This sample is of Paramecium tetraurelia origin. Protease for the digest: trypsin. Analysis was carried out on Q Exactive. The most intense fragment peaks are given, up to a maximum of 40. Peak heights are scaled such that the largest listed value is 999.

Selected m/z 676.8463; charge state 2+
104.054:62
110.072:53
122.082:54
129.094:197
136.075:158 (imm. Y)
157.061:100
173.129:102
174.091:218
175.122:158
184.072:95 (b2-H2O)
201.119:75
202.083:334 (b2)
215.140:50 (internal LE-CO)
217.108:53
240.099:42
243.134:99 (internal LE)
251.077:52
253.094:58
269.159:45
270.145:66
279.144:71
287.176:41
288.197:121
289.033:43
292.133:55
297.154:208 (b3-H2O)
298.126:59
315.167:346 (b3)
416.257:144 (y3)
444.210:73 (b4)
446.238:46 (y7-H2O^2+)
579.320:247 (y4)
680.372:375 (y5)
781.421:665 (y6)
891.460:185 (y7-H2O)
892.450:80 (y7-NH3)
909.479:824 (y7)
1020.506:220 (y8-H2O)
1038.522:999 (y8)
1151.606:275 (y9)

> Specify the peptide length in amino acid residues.
Residue count: 11.

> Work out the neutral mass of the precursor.
Neutral mass: 1351.678 Da; formula: (m/z − 1.00728) × 2.

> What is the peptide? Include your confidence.
NSLEQTTYQIR - 0.99